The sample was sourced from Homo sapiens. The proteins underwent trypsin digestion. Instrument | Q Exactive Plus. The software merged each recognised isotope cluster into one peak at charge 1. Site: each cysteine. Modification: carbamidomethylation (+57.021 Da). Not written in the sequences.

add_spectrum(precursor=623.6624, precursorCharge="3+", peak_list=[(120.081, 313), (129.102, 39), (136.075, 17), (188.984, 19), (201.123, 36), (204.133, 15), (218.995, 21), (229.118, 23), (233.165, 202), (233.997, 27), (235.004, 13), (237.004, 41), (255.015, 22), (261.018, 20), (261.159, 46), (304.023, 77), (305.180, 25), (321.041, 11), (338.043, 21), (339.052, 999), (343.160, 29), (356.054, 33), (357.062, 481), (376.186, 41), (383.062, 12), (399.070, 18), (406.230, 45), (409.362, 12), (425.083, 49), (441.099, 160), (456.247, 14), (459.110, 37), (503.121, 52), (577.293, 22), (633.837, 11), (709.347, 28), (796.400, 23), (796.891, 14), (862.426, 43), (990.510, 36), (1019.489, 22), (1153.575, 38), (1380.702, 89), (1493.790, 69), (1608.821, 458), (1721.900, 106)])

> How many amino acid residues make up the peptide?
Number of residues: 16.

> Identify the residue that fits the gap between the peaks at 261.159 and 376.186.
The match is aspartate (D): gap 115.027, residue mass 115.027.

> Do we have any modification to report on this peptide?
Negative.

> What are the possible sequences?
- FLDINLYKDNNITTGK: 99%

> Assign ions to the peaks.
1608.821: y14
120.081: Imm-F
233.165: a2
1721.900: y15
1380.702: y12
1493.790: y13
261.159: b2
406.230: y4
862.426: y8
376.186: b3
129.102: y1-H2O
1153.575: y10
201.123: int. LD-CO
990.510: y9
343.160: int. DIN
305.180: y3
796.400: y14-NH3 2+
229.118: int. LD
577.293: y10 2+
136.075: Imm-Y
204.133: y2
456.247: int. LDIN
633.837: y11 2+

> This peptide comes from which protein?
CTP synthase 2 (CTPS2, Q9NRF8), residues 77 to 92.